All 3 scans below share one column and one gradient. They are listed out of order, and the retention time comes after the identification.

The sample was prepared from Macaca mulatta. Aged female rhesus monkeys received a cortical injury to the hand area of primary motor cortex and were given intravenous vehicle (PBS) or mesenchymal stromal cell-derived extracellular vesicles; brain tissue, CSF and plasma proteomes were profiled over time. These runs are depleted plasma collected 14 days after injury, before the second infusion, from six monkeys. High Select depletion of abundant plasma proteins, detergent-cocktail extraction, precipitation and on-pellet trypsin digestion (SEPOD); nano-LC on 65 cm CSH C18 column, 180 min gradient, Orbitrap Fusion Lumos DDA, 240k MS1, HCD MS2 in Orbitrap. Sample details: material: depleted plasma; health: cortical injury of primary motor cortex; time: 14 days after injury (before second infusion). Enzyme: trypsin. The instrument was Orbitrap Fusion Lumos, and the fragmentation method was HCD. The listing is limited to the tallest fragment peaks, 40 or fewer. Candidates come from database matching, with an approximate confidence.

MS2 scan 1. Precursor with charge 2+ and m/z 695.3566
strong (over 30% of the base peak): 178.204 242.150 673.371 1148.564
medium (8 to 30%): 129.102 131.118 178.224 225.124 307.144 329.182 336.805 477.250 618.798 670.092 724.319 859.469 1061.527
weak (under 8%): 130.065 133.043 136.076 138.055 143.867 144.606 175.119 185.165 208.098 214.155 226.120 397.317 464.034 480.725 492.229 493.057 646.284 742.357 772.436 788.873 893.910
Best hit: LQSSDSVPVGLC[Carbamidomethyl]K
Conf.: 99%
Annotated peaks:
129.102  y1-H2O
133.043  immonium C(cam)
214.155  a2
225.124  b2-NH3
242.150  b2
307.144  y2
329.182  b3
477.250  y4
673.371  y6
772.436  y7
859.469  y8
1061.527  y10
1148.564  y11
RT: 54.7 min

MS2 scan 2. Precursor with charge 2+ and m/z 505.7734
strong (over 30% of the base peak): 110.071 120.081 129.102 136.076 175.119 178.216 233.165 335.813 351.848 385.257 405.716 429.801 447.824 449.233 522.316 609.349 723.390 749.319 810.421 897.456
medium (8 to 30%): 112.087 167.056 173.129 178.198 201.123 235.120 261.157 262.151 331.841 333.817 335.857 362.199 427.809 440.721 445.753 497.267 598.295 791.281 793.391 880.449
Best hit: LSSNSHPLR
Conf.: 99%
Annotated peaks:
110.071  immonium H
112.087  immonium R-NH3
173.129  a2
175.119  y1
201.123  b2
235.120  internal HP
362.199  y6 2+
385.257  y3
405.716  y7 2+
440.721  y8-NH3 2+
449.233  y8 2+
522.316  y4
609.349  y5
723.390  y6
793.391  y7-NH3
810.421  y7
897.456  y8
RT: 39.6 min

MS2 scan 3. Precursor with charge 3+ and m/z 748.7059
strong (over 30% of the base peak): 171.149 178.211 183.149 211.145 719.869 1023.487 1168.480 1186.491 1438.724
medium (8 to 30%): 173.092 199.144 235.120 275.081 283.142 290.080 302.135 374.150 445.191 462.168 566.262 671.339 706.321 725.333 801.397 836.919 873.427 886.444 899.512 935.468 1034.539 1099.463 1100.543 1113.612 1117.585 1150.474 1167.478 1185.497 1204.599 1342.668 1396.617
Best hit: VVGGC[Carbamidomethyl]VAYPHSW[Dioxidation]PWQISLR
Conf.: 90%
Annotated peaks:
171.149  a2
199.144  b2
235.120  internal PH
275.081  internal GGC[Carbamidomethyl]
374.150  internal VGGC[Carbamidomethyl]
671.339  y10 2+
719.869  y11 2+
801.397  y12 2+
836.919  y13 2+
886.444  y14 2+
899.512  y7
1023.487  y17 2+
1100.543  y8-NH3
1117.585  y8
1438.724  y11
RT: 111.1 min